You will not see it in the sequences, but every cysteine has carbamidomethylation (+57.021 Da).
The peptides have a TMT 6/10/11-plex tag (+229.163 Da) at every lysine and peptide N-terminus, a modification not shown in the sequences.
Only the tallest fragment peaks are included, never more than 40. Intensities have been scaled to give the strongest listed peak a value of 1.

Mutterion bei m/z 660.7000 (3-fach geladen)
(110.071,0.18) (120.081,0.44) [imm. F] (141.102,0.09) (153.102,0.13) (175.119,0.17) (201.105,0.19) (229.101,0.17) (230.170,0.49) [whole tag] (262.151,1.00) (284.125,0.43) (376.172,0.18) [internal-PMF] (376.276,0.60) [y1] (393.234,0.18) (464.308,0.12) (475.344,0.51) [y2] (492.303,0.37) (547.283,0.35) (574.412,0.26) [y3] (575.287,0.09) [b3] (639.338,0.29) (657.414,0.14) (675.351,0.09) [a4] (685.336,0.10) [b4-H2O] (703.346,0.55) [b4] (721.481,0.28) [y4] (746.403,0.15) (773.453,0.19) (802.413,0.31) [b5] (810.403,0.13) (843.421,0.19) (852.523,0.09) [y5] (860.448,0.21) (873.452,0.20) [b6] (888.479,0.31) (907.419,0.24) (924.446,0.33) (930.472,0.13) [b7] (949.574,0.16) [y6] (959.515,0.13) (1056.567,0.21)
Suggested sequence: EESQVAGTPMFVVK - high
Mods: only the fixed ones; Theoretical neutral mass: 1979.0803 Da; Precursor error: -1.1 ppm; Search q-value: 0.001; Source protein: Elongation factor 2 (EEF2, P13639); Residues: 772-785; Organism: Homo sapiens; Neutral mass: 1979.078 Da

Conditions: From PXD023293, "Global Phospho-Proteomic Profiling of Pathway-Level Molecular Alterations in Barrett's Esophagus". The sample originates from Homo sapiens. Digestion was done with trypsin. Tandem mass spectra were obtained on Q Exactive HF-X. The peak lists were processed by MaxQuant, which moves fragments of known charge to their 1+ m/z.